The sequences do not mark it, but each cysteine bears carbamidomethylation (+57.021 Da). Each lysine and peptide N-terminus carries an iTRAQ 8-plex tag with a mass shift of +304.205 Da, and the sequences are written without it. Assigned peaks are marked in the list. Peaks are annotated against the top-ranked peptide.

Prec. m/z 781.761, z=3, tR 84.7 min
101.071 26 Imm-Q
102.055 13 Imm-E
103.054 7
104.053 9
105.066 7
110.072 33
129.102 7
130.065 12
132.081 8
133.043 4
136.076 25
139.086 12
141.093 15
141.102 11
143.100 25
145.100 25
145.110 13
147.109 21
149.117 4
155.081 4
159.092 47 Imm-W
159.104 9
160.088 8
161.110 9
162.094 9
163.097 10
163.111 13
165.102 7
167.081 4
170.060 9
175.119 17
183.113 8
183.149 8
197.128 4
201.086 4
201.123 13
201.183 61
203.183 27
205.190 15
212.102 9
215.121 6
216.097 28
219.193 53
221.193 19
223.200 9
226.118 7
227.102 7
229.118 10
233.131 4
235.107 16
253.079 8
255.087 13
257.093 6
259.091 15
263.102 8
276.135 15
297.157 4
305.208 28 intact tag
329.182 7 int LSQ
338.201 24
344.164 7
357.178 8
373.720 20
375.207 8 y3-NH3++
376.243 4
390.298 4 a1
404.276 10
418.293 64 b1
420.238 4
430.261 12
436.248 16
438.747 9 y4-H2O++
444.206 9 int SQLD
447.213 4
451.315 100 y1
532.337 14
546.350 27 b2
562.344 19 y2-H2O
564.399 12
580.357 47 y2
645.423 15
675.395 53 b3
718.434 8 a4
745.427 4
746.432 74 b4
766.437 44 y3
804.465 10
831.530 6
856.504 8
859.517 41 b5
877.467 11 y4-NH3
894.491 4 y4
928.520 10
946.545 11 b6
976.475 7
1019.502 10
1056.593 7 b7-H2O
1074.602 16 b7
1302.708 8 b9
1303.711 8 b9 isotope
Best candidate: LQEALSQLDFQWEK
Reliability: very high
Modifications: only the fixed ones
Formula: C93[13C]14H167N25[15N]2O31
Calculated monoisotopic mass: 2342.2732 Da
Source protein: Dystrophin (DMD, P11532)
Location: 2074-2087
Neutral mass: 2342.261 Da
Residues the ladder does not order: L8-D9

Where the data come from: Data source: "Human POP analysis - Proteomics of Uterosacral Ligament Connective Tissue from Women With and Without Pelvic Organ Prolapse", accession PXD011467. Derived from Homo sapiens. Sample conditions: material: uterosacral ligament connective tissue. Digestion: trypsin. The mass spectrometer used for acquisition was Q Exactive.